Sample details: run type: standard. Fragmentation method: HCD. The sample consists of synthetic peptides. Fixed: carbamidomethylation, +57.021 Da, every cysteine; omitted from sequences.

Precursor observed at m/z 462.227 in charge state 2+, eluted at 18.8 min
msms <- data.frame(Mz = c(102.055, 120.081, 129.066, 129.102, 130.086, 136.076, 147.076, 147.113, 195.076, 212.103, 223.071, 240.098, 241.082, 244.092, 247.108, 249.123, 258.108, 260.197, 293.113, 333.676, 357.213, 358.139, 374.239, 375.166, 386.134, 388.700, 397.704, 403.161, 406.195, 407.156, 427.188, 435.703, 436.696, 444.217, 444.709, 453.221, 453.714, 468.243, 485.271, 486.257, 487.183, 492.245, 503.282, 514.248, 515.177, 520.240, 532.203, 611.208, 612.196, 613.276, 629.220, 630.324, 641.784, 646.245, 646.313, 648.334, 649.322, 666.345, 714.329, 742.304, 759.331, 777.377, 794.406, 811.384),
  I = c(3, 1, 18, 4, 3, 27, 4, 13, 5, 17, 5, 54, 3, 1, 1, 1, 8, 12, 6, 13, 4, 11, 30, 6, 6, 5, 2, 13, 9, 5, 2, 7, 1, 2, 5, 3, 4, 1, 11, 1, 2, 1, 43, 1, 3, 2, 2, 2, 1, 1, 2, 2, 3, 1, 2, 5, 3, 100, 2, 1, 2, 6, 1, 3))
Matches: {"EQYENLK": "near certain"}
Modifications: none | Chemical formula: C40H62N10O15 | Theoretical neutral mass: 922.4396 Da | Cleavages seen: 6 of 6 | Neutral mass: 922.439 Da | Order not shown by the fragments: none
Marked peaks: 666.345 -> y5; 240.098 -> b2-H2O; 503.282 -> y4; 374.239 -> y3; 136.076 -> immonium Y; 147.113 -> y1; 333.676 -> y5²⁺; 403.161 -> b3-H2O; 260.197 -> y2; 485.271 -> y4-H2O; 258.108 -> b2; 293.113 -> int. YE; 777.377 -> y6-NH3; 407.156 -> int. YEN; 388.700 -> y6-H2O²⁺; 648.334 -> y5-H2O; 129.102 -> y1-H2O; 453.714 -> precursor-NH3²⁺; 357.213 -> y3-NH3; 241.082 -> b2-NH3; 130.086 -> y1-NH3; 102.055 -> a1; 453.221 -> precursor-H2O²⁺; 649.322 -> y5-NH3; 759.331 -> b6-H2O; 532.203 -> b4-H2O; 520.240 -> int. YENL; 397.704 -> y6²⁺; 486.257 -> y4-NH3; 794.406 -> y6; 646.245 -> b5-H2O; 244.092 -> int. EN